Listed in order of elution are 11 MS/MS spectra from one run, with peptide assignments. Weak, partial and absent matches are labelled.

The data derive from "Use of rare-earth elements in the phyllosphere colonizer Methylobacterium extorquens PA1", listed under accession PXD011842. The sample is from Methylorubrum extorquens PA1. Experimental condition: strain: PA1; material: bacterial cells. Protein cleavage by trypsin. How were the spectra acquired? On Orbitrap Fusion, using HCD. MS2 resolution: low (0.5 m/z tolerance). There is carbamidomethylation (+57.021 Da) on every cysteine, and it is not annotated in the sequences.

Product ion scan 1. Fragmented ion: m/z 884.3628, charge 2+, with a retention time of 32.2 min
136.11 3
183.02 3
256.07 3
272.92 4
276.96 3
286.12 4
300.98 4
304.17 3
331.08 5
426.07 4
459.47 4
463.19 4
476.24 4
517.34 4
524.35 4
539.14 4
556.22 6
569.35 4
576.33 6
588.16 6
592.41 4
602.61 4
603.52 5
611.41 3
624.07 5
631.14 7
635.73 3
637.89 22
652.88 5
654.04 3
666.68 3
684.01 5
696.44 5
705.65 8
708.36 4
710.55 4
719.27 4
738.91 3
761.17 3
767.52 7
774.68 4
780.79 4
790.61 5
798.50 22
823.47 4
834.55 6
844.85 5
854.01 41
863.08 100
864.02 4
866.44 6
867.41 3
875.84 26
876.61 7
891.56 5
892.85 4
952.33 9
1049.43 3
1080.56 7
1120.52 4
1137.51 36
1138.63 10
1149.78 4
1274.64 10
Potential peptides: {"[+43.0058]-EGTYHGQCSELCGAR": "85%"}
Mods: carbamylation on the N-terminus; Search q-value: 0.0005
Peak labels:
y10 1137.51
y11^2 637.89
y14^2 or b7-H2O 798.50
y11 1274.64
y10 isotope 1138.63
y8 952.33
b5 631.14
y9 1080.56
y5 576.33
b3 331.08
y10^2 569.35
y3-NH3 286.12
y10-NH3 1120.52
b4-H2O 476.24
y4 463.19
Imm-Y 136.11

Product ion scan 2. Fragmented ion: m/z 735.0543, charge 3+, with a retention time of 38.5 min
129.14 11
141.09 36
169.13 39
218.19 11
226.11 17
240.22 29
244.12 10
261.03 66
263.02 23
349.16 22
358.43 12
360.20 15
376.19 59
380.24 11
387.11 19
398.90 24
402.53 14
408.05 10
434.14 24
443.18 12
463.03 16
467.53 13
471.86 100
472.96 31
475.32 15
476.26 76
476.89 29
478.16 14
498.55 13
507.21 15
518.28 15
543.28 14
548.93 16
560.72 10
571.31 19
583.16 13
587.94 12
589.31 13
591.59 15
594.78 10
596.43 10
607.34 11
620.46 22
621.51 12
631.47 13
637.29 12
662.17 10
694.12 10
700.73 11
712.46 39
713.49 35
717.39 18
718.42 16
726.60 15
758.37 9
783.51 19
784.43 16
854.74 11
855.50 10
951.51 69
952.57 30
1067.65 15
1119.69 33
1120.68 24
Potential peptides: {"K[+43.0058]LEQQGSAGAAPAPAAPAASAAPK": "30%", "[+43.0058]-KLEQQGSAGAAPAPAAPAASAAPK": "25%"}
Peak labels for the first candidate:
b9^2 471.86
y11^2 476.26
y11 951.51
y8 712.46
y13 1119.69
y11 isotope 952.57
y13 isotope 1120.68
y9 783.51
b12^2 591.59
y15^2 631.47
b8^2 443.18
y1-H2O 129.14
y13^2 560.72
y2 244.12
b7^2 408.05

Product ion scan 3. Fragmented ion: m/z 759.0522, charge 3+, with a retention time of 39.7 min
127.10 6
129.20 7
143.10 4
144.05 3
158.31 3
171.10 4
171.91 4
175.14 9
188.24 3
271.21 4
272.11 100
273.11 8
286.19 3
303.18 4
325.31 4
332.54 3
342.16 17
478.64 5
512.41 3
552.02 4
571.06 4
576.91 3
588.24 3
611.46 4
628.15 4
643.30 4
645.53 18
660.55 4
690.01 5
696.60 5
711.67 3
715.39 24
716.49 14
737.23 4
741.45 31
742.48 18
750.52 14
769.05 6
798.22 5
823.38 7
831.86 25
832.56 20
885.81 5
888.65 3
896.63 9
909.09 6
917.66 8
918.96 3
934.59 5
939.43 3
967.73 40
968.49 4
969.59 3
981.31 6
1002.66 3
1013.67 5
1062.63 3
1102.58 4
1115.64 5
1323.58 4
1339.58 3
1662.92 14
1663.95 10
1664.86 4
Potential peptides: {"[+43.0058]-VAKPQGGPVGGPISDREEADPR": "35%"}
Peak labels:
y2 272.11
y19^2 967.73
b3 342.16
a8 750.52
y1 175.14
b10 934.59
y15^2 798.22
y12-H2O 1323.58
b1 143.10
y18^2 918.96
b20^2 1002.66

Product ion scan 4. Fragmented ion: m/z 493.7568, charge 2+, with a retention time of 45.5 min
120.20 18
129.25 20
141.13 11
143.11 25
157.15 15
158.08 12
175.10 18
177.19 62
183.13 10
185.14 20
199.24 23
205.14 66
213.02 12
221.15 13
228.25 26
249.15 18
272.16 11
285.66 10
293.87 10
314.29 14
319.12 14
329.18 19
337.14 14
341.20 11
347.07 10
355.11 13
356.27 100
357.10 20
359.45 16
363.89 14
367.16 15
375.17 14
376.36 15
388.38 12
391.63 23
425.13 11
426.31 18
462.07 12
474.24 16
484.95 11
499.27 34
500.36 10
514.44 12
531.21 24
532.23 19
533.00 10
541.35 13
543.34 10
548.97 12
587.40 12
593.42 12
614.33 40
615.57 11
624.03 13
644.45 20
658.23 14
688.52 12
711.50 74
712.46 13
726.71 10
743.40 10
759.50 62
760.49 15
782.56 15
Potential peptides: {"GFAPN[+0.9840]GLGPR": "95%"}
Mods: deamidation on N5; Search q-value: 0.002
Peak labels:
y7^2 356.27
y7 711.50
b2 205.14
a2 177.19
y6 614.33
y5 499.27
y3 329.18
Imm-F 120.20
y1 175.10
y8 782.56
y1-H2O 157.15
b7 658.23
b4-H2O 355.11
y7 isotope 712.46
y2 272.16
precursor-H2O^2 484.95
y5 isotope 500.36

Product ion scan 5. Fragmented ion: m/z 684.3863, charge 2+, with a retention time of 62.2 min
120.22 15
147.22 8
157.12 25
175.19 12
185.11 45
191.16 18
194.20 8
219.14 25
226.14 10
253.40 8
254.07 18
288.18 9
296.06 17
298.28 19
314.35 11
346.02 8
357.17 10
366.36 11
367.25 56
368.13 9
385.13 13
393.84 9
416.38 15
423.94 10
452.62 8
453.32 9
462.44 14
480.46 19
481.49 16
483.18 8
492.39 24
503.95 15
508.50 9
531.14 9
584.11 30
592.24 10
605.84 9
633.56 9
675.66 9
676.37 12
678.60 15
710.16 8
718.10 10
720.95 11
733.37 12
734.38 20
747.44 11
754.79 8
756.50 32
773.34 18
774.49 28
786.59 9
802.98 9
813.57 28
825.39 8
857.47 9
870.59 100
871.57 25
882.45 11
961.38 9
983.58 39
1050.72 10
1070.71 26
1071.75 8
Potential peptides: {"ALLSLGGPQN[+0.9840]GAIR": "98%"}
Mods: deamidation on N10; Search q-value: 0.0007
Peak labels:
y9 870.59
b4-H2O 367.25
b2 185.11
y10 983.58
y7 756.50
y8 813.57
y11 1070.71
y9 isotope 871.57
y1-H2O or a2 157.12
y10^2 492.39
b5-H2O 480.46
b3 298.28
y4 416.38
y1 175.19
b4-H2O isotope 368.13
precursor-H2O^2 675.66
y2 288.18
y11 isotope 1071.75

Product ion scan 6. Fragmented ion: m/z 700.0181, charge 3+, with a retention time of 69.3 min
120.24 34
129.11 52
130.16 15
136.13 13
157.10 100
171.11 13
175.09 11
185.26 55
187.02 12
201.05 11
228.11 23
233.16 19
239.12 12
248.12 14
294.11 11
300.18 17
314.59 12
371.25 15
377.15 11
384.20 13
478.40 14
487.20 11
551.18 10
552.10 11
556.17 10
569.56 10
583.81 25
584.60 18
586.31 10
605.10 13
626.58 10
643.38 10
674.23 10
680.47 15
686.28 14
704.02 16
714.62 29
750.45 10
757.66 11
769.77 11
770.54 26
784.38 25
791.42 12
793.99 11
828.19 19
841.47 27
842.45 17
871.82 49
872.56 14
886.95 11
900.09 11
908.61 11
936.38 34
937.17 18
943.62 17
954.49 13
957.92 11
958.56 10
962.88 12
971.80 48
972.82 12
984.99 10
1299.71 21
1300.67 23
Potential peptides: {"[+43.0058]-LAEGEQKPLTFAYETETK": "85%"}
Mods: carbamylation on the N-terminus; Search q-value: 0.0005
Peak labels:
b1 157.10
a1 or y1-H2O 129.11
y15^2 871.82
y17^2 971.80
Imm-F 120.24
y16^2 936.38
y12^2 714.62
y7 841.47
y6 770.54
b2 228.11
y11 1299.71
y7 isotope 842.45
y2 248.12
y4 478.40
Imm-Y 136.13
y3 377.15
a6 643.38
b10^2 556.17

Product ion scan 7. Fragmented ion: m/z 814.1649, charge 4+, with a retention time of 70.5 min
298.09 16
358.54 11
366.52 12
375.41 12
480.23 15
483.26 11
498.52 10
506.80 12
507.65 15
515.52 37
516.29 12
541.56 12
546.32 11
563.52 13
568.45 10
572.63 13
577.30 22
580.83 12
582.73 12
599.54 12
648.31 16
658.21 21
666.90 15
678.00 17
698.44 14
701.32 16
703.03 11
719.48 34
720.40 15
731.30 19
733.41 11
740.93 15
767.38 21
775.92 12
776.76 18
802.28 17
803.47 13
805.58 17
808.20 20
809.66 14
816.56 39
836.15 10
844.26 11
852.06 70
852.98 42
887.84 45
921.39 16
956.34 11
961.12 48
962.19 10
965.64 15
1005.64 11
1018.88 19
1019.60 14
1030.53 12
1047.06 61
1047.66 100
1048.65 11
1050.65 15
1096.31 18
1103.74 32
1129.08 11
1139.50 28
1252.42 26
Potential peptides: {"QKQNHNPEAIGDFAAAIDRNPFVAAPYAAR as its M+1 isotope": "98%"}
Mods: none; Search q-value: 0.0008
Peak labels:
y16^2 852.06
y20^2 1047.06
y18^2 or b18^2 961.12
y17^2 887.84
y15^2 816.56
y7 719.48
y21^2 1103.74
y22^2 1139.50
y24^2 1252.42
y5 577.30
y19^2 1018.88
b20^2 1096.31
y6 648.31
y7-H2O 701.32
b12^2 or y12^2 666.90
y9 965.64
y4 480.23
y7 isotope 720.40
precursor-H2O^4 809.66
b14^2 775.92
b10^2 580.83
b6-NH3 733.41
y16^3 568.45

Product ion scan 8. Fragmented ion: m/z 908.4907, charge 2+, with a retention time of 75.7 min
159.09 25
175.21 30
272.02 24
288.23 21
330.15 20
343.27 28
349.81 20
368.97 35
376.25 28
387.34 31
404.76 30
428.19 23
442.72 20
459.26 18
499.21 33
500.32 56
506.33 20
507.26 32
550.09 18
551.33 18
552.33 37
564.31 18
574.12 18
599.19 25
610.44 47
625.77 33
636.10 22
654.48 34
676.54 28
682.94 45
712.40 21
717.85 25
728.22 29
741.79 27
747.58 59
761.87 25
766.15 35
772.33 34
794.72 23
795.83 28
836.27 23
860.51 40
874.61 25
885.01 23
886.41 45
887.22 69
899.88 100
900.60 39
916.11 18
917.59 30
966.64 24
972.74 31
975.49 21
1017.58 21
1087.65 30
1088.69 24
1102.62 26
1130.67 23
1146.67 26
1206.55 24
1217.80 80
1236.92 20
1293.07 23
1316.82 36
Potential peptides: {"[+43.0058]-NTQIVLEDLHPIQPR": "80%"}
Peak labels:
precursor-H2O^2 899.88
y10 1217.80
y6 747.58
b4 500.32
y5 610.44
y7 860.51
y11 1316.82
b3 387.34
y1 175.21
b10 1206.55
b6 712.40
y8 975.49

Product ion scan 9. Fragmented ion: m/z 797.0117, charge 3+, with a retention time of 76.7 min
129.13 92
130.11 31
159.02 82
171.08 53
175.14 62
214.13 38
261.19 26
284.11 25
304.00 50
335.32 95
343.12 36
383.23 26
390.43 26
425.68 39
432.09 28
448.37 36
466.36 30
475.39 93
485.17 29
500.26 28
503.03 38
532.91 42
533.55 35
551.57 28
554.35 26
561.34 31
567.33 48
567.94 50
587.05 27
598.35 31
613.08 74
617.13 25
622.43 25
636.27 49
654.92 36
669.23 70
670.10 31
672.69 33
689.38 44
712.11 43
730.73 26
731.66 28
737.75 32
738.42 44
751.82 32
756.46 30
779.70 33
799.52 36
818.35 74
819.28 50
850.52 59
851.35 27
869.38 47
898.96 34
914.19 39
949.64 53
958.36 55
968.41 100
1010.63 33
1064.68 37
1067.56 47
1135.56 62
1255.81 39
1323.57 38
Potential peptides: {"[+43.0058]-IGEVHEGAATMDWMEQEQER": "85%"}
Mods: carbamylation on the N-terminus; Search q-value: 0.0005
Peak labels:
y7^2 475.39
a1 129.13
Imm-W 159.02
y6 818.35
y8 1135.56
y1 175.14
y6 isotope 819.28
y5 689.38
b2 214.13
b3 343.12
y4 561.34
y3 432.09
b7^2 383.23

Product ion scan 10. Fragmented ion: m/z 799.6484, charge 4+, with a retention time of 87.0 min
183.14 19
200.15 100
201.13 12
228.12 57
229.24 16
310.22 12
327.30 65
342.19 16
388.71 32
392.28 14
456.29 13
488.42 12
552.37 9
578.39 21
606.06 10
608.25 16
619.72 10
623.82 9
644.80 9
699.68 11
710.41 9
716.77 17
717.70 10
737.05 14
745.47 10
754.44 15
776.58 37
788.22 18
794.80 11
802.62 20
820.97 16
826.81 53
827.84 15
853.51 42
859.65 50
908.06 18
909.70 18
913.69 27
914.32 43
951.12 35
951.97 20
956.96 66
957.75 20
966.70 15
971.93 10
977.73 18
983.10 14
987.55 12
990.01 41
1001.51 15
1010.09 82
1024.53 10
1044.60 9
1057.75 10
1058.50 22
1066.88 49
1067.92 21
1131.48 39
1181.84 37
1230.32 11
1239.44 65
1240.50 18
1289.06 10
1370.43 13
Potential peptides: {"NLVEYVDTELSNLTGDGRQ[+0.9840]DAKPTAGFQR": "50%", "NLVEYVDTELSNLTGDGRQDAKPTAGFQR as its M+1 isotope": "35%"}
Peak labels for the first candidate:
a2 200.15
y23^2 1239.44
b3 327.30
b2 228.12
y23^3 826.81
y20^2 1066.88
y25^3 914.32
y16^2 853.51
y21^2 1131.48
y7 776.58
y7^2 388.71
y5 578.39
b4 456.29
y9^2 488.42
b3-NH3 or b5^2 310.22
y24^2 1289.06
b19-H2O^2 1044.60

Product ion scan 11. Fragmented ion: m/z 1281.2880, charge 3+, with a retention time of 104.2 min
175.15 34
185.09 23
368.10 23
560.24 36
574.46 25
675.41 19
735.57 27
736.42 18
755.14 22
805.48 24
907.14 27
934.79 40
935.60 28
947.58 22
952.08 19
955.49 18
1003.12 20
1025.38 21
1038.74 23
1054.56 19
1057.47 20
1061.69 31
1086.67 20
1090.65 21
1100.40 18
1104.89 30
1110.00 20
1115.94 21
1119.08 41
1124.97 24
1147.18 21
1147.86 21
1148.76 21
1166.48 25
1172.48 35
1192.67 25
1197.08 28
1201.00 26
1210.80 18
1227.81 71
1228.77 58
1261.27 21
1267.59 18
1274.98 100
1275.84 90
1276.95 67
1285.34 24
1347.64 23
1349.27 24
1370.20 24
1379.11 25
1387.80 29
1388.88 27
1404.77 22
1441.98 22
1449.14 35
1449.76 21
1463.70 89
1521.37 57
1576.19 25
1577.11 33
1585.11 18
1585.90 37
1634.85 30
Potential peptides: {"LVDTMIKDGLWDAFNGYHMGQ[+0.9840]TAENVAQAFQLTR": "25%", "LVDTMIKDGLWDAFNGYHMGQTAEN[+0.9840]VAQAFQLTR": "20%", "LVDTMIKDGLWDAFNGYHMGQTAENVAQAFQ[+0.9840]LTR": "20%", "LVDTMIKDGLWDAFNGYHMGQTAENVAQ[+0.9840]AFQLTR": "15%"}
Peak labels for the first candidate:
y26^2 1463.70
y27^2 1521.37
y20^2 1119.08
y8 934.79
b5 560.24
y31^3 1172.48
y13 1449.14
y1 175.15
y15 1634.85
b19^2 1104.89
b12 1387.80
y8 isotope 935.60
b12 isotope 1388.88
y6 735.57
y21^2 1192.67
y10^2 574.46
y24^2 1379.11
y12 1347.64
y10 1147.86
y28^3 1057.47
b10 1086.67
y17^2 952.08
b9-H2O 955.49
y32^3 1210.80